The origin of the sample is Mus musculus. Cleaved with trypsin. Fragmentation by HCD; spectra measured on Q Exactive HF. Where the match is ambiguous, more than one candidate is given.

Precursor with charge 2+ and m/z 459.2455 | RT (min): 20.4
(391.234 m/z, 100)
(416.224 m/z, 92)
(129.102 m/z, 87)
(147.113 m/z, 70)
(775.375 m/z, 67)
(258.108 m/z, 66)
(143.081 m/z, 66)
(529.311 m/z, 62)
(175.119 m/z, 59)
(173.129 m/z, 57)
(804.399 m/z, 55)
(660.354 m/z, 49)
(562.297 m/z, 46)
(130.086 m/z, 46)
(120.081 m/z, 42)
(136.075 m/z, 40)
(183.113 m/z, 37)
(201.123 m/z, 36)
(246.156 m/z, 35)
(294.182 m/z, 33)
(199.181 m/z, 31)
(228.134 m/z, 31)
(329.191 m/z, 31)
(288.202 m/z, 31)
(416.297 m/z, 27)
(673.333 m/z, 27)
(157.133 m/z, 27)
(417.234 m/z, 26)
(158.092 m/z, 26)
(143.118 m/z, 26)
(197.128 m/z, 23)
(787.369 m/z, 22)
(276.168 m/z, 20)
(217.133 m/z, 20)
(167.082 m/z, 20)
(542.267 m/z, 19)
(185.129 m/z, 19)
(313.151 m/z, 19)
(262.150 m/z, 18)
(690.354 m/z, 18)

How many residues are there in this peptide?
8 residues in total.

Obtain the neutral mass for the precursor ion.
916.476 Da, the result of (m/z minus 1.00728) times 2.

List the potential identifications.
{"INQGNPFK": "confident, 99%"}

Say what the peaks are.
F immonium (120.081), y(1)-H2O (129.102), y(1)-NH3 (130.086), y(1) (147.113), b(2) (228.134), y(2) (294.182), y(3) (391.234), y(5) (562.297), y(6)-NH3 (673.333), y(6) (690.354), y(7)-NH3 (787.369), y(7) (804.399)